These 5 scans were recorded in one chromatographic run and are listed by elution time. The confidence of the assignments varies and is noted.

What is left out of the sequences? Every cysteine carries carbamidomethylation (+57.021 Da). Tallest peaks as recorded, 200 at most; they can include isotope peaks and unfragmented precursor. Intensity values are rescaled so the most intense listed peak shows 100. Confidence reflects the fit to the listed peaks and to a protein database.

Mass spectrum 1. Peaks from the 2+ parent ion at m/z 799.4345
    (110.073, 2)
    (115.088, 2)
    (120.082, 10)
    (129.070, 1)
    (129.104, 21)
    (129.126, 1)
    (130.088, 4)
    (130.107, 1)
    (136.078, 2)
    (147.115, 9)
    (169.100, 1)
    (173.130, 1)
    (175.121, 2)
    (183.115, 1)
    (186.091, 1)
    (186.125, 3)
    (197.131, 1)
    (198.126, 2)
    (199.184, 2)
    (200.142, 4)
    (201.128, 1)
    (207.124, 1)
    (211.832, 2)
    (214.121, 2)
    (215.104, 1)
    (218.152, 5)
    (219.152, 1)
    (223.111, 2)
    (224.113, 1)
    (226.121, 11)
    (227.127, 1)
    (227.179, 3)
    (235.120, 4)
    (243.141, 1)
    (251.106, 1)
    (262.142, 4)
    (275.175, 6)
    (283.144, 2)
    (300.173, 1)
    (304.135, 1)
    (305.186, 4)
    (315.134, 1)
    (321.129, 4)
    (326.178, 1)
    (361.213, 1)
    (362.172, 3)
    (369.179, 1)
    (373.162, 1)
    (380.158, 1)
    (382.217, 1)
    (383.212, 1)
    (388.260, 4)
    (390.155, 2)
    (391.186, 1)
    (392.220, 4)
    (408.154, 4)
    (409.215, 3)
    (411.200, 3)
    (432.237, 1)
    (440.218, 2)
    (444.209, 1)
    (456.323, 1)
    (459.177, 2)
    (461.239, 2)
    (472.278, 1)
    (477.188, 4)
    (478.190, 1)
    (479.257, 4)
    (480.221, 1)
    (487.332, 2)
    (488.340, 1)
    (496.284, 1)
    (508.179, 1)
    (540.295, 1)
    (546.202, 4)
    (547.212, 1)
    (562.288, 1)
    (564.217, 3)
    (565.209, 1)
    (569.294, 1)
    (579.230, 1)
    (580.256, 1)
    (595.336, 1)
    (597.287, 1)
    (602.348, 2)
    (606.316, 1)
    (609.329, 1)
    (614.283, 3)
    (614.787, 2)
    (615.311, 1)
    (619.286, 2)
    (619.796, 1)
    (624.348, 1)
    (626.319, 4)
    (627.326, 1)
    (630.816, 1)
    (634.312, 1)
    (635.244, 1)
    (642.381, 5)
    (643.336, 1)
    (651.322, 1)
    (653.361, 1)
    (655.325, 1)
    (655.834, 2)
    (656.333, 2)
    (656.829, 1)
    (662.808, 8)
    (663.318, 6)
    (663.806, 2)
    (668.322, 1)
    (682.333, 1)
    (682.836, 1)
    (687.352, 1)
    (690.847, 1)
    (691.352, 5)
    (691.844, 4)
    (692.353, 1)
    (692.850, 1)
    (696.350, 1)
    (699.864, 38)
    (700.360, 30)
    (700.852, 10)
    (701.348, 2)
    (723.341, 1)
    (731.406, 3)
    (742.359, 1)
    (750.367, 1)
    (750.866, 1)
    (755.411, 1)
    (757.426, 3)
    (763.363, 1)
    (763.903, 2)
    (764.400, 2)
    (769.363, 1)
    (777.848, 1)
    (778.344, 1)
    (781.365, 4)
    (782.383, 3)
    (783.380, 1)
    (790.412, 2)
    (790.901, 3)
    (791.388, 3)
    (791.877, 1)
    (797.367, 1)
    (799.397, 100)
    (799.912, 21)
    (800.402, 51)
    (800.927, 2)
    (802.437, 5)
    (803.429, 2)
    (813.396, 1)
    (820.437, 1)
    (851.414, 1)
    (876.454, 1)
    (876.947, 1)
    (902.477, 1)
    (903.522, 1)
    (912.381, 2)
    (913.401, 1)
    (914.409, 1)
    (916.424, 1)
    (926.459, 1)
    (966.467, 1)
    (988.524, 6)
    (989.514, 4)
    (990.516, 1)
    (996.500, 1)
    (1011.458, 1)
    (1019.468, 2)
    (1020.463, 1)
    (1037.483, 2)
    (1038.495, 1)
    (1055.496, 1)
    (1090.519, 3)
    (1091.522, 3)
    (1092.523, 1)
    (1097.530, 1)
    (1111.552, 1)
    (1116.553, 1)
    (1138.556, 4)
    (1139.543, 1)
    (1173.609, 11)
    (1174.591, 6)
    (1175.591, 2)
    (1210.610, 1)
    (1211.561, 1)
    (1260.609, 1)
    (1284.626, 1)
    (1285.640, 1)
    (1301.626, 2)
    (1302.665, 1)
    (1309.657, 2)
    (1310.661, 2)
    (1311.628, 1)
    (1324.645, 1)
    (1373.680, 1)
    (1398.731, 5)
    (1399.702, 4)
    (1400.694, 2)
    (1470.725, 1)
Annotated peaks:
m/z 147.115: y1
m/z 218.152: y2
m/z 275.175: y3
m/z 388.260: y4
m/z 487.332: y5
m/z 602.348: y6
m/z 731.406: y7
m/z 802.437: y8
m/z 988.524: y9
m/z 1116.553: y10
m/z 1173.609: y11
m/z 651.322: y12^2
m/z 1398.731: y13
m/z 699.864: y13^2
m/z 763.903: y14^2
m/z 200.142: b2
m/z 996.500: b9
m/z 1111.552: b10
m/z 1210.610: b11
m/z 690.847: b13^2
m/z 129.104: y1-H2O
m/z 130.088: y1-NH3
m/z 201.128: y2-NH3
m/z 1284.626: y12-NH3
m/z 691.352: y13-NH3^2
m/z 755.411: y14-NH3^2
m/z 183.115: b2-NH3
m/z 597.287: b11-NH3^2
m/z 682.333: b13-NH3^2
m/z 790.412: precursor-H2O^2
m/z 790.901: precursor-NH3^2
m/z 283.144: int(PQG)
m/z 411.200: int(PQGQ)
m/z 668.322: int(PQGQWA)
m/z 130.107: y1-H2O M+1
m/z 488.340: y5 M+1
m/z 682.836: b13-NH3^2 M+1
m/z 700.360: y13^2 M+1
m/z 764.400: y14^2 M+1
m/z 1285.640: y12-NH3 M+1
Best match: AKPQGQWAEN[Deamidated]VLGAK - confident
Mods: deamidation on N10; Monoisotopic mass: 1596.8260 Da; Error: +17.8 ppm

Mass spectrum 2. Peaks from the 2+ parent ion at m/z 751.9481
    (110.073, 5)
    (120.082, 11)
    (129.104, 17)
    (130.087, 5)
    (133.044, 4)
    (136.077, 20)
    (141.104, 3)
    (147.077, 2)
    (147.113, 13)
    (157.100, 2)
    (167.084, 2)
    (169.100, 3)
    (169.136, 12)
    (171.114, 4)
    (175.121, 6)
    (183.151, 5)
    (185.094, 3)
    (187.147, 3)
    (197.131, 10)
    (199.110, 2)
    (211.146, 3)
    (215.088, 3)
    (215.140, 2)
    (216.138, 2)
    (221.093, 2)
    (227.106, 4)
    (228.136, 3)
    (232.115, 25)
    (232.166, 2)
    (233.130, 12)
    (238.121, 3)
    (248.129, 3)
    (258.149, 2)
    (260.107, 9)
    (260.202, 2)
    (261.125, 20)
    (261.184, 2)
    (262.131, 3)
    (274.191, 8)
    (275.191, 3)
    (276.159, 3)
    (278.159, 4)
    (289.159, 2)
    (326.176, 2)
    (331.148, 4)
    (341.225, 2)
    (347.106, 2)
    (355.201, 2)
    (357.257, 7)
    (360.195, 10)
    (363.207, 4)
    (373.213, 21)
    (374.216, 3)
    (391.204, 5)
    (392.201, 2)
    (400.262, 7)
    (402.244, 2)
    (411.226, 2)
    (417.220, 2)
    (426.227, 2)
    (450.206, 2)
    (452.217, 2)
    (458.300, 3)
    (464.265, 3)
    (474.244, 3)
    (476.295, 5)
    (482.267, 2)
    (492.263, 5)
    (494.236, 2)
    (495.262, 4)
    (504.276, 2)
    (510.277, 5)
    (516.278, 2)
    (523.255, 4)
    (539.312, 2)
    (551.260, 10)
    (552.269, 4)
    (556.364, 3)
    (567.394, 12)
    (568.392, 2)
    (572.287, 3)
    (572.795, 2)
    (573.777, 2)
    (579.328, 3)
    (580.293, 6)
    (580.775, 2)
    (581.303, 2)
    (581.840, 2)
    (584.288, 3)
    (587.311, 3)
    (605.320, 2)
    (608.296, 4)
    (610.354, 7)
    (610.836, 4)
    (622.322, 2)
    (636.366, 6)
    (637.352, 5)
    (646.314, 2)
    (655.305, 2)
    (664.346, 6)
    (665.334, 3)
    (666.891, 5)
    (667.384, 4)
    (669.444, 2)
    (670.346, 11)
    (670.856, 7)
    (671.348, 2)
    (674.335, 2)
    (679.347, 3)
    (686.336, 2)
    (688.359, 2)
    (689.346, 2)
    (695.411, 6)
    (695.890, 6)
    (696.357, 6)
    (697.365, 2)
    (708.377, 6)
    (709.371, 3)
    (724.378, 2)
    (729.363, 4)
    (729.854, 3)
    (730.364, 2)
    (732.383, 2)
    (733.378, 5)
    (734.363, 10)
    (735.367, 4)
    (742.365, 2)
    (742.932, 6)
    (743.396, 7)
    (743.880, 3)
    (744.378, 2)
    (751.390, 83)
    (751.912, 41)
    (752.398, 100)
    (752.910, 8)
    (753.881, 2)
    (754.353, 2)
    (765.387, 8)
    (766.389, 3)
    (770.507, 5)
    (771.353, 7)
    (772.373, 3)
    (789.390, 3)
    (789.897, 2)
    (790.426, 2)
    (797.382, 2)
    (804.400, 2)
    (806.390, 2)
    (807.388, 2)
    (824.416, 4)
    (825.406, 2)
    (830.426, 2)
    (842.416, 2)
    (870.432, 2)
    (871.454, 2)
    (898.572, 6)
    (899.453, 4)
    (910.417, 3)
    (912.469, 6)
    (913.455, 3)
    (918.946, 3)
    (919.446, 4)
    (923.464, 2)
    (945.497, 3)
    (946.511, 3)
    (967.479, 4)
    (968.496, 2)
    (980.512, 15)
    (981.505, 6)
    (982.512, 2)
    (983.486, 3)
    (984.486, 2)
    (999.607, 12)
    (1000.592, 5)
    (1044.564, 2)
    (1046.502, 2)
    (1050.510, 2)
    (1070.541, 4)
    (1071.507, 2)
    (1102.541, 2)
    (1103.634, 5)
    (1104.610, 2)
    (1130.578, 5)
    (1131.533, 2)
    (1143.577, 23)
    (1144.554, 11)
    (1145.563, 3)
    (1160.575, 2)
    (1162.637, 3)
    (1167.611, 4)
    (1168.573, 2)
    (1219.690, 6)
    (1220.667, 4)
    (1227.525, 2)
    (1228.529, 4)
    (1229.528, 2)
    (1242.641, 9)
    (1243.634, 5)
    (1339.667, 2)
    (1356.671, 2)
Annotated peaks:
m/z 147.113: y1
m/z 400.262: y4
m/z 556.364: y5
m/z 669.444: y6
m/z 770.507: y7
m/z 898.572: y8
m/z 999.607: y9
m/z 1162.637: y10
m/z 581.840: y10^2
m/z 1219.690: y11
m/z 610.354: y11^2
m/z 666.891: y12^2
m/z 695.411: y13^2
m/z 171.114: b2
m/z 341.225: b4
m/z 504.276: b5
m/z 733.378: b7
m/z 1103.634: b10
m/z 129.104: y1-H2O
m/z 130.087: y1-NH3
m/z 587.311: b6-H2O
m/z 476.295: a5
m/z 742.932: precursor-H2O^2
m/z 136.077: imm Y
Best match: IGLGYTQTLRPGVK - confident
Mods: none; Monoisotopic mass: 1501.8617 Da; Error: +13.3 ppm

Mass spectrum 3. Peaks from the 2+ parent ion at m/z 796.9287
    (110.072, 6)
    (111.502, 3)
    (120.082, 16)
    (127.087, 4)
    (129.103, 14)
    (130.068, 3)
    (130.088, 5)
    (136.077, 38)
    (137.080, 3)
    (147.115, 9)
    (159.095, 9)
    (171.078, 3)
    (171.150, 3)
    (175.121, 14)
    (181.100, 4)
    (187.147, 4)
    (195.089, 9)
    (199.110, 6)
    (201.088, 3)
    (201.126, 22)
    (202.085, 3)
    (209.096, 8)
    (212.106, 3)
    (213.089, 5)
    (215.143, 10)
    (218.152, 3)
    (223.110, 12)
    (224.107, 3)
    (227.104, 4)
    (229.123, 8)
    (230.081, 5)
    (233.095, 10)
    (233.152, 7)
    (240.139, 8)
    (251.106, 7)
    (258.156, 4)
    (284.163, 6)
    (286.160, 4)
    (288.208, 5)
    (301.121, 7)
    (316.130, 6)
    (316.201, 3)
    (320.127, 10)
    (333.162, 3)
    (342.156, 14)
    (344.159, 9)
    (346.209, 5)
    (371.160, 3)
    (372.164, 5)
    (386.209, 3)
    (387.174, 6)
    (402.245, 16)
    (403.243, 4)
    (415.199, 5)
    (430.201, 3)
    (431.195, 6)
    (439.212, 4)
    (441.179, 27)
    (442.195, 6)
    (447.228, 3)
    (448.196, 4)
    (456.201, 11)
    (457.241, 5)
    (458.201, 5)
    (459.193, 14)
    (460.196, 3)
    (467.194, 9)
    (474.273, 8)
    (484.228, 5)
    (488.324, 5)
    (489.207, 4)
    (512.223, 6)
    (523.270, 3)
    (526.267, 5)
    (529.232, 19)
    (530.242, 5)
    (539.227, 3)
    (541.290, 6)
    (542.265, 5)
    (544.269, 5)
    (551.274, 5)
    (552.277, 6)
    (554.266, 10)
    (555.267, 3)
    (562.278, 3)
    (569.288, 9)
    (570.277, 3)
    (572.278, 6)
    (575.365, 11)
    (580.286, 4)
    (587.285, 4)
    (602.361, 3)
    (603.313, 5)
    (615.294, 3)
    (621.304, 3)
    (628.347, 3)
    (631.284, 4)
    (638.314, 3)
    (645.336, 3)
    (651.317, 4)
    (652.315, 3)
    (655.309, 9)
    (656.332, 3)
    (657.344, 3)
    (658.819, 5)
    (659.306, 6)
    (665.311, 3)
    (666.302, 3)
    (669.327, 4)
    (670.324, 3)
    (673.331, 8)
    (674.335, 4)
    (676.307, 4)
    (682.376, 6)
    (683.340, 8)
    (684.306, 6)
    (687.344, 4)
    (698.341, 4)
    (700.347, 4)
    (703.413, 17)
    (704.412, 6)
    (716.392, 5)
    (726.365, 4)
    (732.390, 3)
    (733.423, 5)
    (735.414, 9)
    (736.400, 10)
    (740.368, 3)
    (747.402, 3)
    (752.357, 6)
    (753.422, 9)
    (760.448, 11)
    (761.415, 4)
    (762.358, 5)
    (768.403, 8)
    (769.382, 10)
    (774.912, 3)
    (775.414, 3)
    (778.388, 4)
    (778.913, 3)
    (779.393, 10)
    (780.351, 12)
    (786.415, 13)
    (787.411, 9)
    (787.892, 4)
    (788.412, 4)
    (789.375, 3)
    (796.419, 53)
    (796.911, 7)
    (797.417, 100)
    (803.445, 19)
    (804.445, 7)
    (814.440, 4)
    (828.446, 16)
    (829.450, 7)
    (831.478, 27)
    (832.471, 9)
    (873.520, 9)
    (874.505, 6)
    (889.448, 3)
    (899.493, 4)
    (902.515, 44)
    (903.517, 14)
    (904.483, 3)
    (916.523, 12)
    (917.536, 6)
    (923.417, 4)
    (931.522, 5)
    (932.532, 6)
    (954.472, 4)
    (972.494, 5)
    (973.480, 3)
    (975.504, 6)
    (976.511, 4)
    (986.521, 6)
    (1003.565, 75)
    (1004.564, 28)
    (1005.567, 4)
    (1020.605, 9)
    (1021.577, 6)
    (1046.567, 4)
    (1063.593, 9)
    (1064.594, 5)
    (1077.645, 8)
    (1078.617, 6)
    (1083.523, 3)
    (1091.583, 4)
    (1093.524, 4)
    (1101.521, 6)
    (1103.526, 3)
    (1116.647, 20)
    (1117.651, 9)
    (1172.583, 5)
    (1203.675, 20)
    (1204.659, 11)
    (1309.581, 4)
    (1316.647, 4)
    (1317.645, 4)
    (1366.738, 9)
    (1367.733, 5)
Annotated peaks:
m/z 175.121: y1
m/z 288.208: y2
m/z 488.324: y4
m/z 575.365: y5
m/z 703.413: y6
m/z 831.478: y7
m/z 902.515: y8
m/z 1003.565: y9
m/z 1116.647: y10
m/z 1203.675: y11
m/z 1366.738: y12
m/z 227.104: b2
m/z 814.440: y7-NH3
m/z 209.096: b2-H2O
m/z 372.164: b3-H2O
m/z 459.193: b4-H2O
m/z 572.278: b5-H2O
m/z 673.331: b6-H2O
m/z 199.110: a2
m/z 344.159: int(QQS)
m/z 415.199: int(AQQS)
m/z 431.195: int(QQSS)
m/z 136.077: imm Y
m/z 137.080: imm Y M+1
m/z 460.196: b4-H2O M+1
m/z 674.335: b6-H2O M+1
m/z 704.412: y6 M+1
m/z 903.517: y8 M+1
m/z 1004.564: y9 M+1
m/z 1005.567: y9 M+2
m/z 1117.651: y10 M+1
m/z 1367.733: y12 M+1
Best match: EPYSLTAQQSSLIR - confident
Mods: none; Monoisotopic mass: 1591.8206 Da; Error: +14.0 ppm

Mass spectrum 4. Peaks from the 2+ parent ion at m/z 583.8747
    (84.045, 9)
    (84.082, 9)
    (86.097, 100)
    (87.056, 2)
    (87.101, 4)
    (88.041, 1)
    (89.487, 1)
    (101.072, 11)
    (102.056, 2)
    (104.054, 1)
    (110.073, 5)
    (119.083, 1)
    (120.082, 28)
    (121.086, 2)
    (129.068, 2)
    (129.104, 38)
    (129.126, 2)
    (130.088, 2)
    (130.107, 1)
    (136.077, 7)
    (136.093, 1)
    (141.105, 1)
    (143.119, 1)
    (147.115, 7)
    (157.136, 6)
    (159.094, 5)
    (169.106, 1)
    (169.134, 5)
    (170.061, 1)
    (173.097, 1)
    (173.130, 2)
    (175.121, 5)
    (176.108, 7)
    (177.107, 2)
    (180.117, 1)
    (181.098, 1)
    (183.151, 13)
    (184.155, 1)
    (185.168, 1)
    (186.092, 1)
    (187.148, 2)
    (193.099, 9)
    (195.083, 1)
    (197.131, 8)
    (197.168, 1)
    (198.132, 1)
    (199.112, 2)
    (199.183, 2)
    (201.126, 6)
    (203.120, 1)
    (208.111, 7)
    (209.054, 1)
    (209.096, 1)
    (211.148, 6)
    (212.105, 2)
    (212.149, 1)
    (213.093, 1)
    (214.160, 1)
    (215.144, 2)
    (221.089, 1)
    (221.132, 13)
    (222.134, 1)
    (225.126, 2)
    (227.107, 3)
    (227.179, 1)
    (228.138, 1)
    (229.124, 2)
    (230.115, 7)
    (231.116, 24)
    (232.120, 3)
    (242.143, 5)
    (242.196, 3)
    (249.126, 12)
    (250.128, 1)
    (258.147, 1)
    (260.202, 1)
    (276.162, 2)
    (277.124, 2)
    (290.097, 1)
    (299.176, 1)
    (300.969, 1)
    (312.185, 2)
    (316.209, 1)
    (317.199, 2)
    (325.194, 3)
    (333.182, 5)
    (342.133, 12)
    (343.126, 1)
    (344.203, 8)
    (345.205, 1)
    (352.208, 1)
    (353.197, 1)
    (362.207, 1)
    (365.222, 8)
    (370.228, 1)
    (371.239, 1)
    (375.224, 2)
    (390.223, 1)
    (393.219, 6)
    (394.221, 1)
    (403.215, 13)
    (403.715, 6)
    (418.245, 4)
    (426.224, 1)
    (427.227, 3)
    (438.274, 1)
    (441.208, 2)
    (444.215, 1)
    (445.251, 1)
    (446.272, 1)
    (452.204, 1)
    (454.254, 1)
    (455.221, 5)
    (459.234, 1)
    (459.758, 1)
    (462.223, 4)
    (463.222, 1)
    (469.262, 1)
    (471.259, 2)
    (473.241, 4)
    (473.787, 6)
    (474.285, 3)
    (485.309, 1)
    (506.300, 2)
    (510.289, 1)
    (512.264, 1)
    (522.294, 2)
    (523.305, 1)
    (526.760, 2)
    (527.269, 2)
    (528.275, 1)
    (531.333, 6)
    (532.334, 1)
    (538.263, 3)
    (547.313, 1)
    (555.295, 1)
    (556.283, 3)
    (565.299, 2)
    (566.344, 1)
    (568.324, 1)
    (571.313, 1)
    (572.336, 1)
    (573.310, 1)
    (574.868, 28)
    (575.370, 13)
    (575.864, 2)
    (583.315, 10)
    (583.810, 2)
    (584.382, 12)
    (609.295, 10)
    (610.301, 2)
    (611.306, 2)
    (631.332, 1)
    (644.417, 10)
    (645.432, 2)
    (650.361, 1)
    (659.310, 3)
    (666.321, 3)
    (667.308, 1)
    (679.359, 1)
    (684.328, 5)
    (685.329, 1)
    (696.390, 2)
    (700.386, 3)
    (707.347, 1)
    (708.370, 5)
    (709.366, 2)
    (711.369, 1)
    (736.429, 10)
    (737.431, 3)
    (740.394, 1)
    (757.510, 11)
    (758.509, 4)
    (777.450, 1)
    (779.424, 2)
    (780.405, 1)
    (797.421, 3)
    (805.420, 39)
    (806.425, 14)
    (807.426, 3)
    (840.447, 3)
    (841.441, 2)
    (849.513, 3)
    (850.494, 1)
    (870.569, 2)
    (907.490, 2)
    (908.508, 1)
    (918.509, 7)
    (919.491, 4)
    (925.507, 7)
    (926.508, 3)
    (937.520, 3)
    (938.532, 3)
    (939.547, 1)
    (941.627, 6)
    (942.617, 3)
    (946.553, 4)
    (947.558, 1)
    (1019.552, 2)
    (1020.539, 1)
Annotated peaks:
m/z 175.121: y1
m/z 317.199: y3
m/z 418.245: y4
m/z 531.333: y5
m/z 644.417: y6
m/z 757.510: y7
m/z 941.627: y9
m/z 208.111: b2-H2O
m/z 209.096: b2-NH3
m/z 393.219: b4-NH3
m/z 506.300: b5-NH3
m/z 101.072: a1
m/z 574.868: precursor-H2O^2
m/z 84.045: imm Q-NH3
m/z 86.097: imm L/I
m/z 87.101: imm L/I M+1
m/z 394.221: b4-NH3 M+1
m/z 532.334: y5 M+1
m/z 575.370: precursor-H2O^2 M+1
m/z 758.509: y7 M+1
Best match: QPAILLLTAAR - fairly confident
Mods: none; Monoisotopic mass: 1165.7183 Da; Error: +14.2 ppm

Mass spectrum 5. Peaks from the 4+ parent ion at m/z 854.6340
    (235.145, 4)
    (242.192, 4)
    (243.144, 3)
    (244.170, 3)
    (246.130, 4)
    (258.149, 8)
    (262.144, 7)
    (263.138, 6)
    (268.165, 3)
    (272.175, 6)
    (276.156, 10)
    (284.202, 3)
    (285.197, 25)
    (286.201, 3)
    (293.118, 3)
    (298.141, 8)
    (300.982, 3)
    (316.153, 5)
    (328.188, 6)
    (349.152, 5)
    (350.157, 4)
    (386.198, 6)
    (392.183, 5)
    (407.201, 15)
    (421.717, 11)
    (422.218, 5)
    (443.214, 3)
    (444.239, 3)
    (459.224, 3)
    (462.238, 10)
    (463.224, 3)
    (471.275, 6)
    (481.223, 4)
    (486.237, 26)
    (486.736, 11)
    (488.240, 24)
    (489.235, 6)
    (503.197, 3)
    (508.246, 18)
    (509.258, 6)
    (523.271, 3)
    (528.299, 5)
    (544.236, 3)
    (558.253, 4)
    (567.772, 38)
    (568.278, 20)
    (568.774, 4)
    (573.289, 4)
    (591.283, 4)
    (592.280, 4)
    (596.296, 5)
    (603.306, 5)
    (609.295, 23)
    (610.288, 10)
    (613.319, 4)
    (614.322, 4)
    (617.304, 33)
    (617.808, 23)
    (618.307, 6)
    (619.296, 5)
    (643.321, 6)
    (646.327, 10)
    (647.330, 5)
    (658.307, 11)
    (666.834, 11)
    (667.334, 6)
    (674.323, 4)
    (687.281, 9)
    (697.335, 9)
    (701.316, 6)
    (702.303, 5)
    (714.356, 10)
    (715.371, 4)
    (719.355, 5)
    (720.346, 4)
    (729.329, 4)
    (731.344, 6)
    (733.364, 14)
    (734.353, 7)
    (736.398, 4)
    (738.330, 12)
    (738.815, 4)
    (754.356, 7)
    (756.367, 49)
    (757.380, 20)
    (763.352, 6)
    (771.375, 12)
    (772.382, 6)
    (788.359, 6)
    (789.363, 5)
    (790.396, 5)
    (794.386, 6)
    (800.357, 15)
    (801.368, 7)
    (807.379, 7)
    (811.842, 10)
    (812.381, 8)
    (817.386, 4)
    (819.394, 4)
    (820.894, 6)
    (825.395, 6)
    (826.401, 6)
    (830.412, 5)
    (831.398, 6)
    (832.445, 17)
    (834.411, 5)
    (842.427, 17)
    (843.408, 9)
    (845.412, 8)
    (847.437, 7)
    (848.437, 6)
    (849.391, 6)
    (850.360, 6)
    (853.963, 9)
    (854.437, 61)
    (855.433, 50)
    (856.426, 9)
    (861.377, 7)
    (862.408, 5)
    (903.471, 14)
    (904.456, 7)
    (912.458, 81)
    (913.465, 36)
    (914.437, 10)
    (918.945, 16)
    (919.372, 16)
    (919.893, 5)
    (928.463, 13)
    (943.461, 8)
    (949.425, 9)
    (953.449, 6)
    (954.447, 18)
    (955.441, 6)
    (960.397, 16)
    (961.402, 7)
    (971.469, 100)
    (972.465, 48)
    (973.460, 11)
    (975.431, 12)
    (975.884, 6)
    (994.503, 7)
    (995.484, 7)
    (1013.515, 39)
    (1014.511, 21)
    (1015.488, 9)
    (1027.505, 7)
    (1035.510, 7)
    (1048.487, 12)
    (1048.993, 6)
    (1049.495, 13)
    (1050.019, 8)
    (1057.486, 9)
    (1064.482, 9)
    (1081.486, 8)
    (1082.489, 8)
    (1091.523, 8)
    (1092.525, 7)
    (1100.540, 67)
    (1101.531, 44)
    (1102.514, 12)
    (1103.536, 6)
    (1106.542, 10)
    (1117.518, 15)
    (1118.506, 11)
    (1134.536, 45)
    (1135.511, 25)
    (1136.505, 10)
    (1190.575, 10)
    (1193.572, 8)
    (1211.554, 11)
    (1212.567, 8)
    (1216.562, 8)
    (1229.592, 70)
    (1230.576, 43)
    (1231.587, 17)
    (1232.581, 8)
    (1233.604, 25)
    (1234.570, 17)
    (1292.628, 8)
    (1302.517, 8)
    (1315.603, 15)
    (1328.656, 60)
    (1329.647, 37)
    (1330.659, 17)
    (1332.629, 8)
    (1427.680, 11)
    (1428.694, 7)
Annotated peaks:
m/z 262.144: y2
m/z 488.240: y4
m/z 1081.486: y9
m/z 1315.603: y11
m/z 658.307: y11^2
m/z 811.842: y13^2
m/z 861.377: y14^2
m/z 975.431: y16^2
m/z 800.357: b7
m/z 960.397: b8
m/z 1302.517: b11
m/z 961.402: b8 M+1
m/z 1082.489: y9 M+1
Best match: GDYHIDVCINDYLDVFCPHYEDSVPEDK via the M+1 peak - leaning

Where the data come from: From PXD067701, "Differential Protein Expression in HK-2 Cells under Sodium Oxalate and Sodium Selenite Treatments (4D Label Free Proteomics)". organism=Homo sapiens. Sample details: strain: HK-2; material: cells. The digesting enzyme was trypsin. The fragmentation method was HCD, and the measurements were made on Q Exactive.